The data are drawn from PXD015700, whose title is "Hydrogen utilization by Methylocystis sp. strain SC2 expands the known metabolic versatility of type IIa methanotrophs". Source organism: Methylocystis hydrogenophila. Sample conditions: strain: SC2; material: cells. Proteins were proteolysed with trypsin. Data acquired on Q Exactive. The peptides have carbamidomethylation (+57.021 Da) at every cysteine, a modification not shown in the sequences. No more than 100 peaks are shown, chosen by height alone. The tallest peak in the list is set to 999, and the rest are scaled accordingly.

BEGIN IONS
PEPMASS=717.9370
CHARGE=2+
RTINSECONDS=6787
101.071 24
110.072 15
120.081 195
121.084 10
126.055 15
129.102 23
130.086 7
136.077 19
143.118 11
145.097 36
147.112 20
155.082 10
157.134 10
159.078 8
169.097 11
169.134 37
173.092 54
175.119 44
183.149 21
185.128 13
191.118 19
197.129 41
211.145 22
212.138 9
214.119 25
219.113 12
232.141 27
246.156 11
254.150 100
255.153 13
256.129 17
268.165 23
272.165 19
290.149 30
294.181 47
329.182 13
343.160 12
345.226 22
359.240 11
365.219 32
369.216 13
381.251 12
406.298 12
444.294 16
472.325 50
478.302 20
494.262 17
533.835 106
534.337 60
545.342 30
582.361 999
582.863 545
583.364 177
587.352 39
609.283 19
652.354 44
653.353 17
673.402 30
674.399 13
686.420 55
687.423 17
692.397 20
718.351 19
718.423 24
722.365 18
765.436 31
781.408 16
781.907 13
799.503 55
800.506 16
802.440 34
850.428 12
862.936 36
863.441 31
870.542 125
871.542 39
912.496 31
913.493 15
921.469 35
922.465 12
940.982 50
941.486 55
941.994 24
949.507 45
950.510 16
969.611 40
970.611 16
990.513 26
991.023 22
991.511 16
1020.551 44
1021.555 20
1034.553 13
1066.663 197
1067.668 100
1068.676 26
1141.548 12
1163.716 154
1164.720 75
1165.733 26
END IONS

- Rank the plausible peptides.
  GTLPPVALVDIIAR
Confidence in the match: confident

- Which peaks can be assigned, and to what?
  157.134 internal AL-CO | 159.078 b_2 | 169.134 internal PV-CO | 175.119 y_1 | 183.149 internal LP-CO | 185.128 internal AL | 197.129 internal PV | 211.145 internal LP | 246.156 y_2 | 254.150 b_3-H2O | 255.153 b_3-H2O M+1 | 268.165 internal PVA | 294.181 internal PPV | 359.240 y_3 | 365.219 internal PPVA | 369.216 b_4 | 381.251 internal PVAL | 472.325 y_4 | 478.302 internal PPVAL | 533.835 y_10(2+) | 534.337 y_10(2+) M+1 | 582.361 y_11(2+) | 582.863 y_11(2+) M+1 | 583.364 y_11(2+) M+2 | 587.352 y_5 | 686.420 y_6 | 687.423 y_6 M+1 | 799.503 y_7 | 800.506 y_7 M+1 | 870.542 y_8 | 871.542 y_8 M+1 | 969.611 y_9 | 970.611 y_9 M+1 | 1066.663 y_10 | 1067.668 y_10 M+1 | 1068.676 y_10 M+2 | 1163.716 y_11 | 1164.720 y_11 M+1 | 1165.733 y_11 M+2

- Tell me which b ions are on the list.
  b2 and b4.

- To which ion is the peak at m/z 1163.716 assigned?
  The signal at m/z 1163.716 is annotated y_11: the last 11 residues (PPVALVDIIAR), charge 1+.

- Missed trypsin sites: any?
  No missed cleavages.

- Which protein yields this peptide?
  Ribonuclease R (rnr, A0A3G8MCF2, Methylocystis rosea), residues 79 to 92.